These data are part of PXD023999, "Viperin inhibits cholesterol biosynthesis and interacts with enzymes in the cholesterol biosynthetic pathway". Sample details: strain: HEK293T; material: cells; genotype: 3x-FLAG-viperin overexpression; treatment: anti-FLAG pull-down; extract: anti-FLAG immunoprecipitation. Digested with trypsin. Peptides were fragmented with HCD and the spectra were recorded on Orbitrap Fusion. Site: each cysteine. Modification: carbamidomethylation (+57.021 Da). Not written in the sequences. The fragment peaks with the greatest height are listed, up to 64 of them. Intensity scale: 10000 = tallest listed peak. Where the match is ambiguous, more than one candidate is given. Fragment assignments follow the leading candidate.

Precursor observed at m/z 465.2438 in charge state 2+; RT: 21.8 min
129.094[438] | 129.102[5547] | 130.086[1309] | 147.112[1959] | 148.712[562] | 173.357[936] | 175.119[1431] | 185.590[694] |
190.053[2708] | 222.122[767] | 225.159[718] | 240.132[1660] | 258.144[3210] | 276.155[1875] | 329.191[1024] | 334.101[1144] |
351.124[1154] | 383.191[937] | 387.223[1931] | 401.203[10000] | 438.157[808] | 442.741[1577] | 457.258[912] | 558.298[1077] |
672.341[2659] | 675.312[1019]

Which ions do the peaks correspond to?
- y1 +R, 175.119
- y3 +GP, 329.191
- y5 +TQ, 558.298
- y6 +N, 672.341
- b2 +EK, 258.144
- b2-H2O, 240.132

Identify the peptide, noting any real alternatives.
EKNTQGPR
Assignment confidence: 0.99

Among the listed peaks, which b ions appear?
b2.

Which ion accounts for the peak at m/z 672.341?
The peak at m/z 672.341 is y6: the last 6 residues (NTQGPR), charge 1+.

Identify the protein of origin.
GTP-binding protein 4 (GTPBP4, Q9BZE4), residues 500 to 507.